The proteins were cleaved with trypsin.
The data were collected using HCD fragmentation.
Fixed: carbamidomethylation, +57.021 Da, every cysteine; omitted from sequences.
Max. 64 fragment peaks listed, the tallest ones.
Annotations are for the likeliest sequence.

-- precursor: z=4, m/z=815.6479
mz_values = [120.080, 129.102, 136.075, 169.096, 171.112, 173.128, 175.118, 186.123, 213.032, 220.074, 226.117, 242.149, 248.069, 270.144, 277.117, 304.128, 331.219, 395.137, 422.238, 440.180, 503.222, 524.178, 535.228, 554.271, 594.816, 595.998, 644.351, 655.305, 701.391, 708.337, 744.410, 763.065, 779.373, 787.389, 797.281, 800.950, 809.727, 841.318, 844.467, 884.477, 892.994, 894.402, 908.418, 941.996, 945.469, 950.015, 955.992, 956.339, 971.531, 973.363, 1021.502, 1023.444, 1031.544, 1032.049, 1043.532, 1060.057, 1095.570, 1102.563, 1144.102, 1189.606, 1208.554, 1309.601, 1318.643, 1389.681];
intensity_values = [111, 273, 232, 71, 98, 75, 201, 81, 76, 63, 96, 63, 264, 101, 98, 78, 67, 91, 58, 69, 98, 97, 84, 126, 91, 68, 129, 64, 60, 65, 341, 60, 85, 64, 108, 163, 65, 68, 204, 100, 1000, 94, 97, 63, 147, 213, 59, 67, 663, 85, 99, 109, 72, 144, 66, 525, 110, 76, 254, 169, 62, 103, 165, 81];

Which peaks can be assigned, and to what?
175.118 -> y1 | 331.219 -> y2 | 594.816 -> y10++ | 644.351 -> y11++ | 744.410 -> y13++ | 800.950 -> y14++ | 844.467 -> y15++ | 892.994 -> y16++ | 950.015 -> y17++ | 1031.544 -> y18++ | 1060.057 -> y19++ | 1095.570 -> y20++ | 1144.102 -> y21++ | 763.065 -> y21+++ | 248.069 -> b2 | 395.137 -> b3 | 524.178 -> b4 | 973.363 -> b8 | 884.477 -> y16-NH3++ | 841.318 -> b7-H2O | 956.339 -> b8-NH3 | 220.074 -> a2 | 169.096 -> internal PA | 226.117 -> internal PAG | 277.117 -> internal FE | 440.180 -> internal FEY | 503.222 -> internal PAGYN | 120.080 -> imm. F | 136.075 -> imm. Y | 1032.049 -> y18++ iso1

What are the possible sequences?
1. SCFEYTANPAGYNPSISIVGTLEAEKERR - near certain, 99%

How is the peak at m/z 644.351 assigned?
The ion at m/z 644.351 is y11++, corresponding to the last 11 residues (VGTLEAEKERR), charge 2+.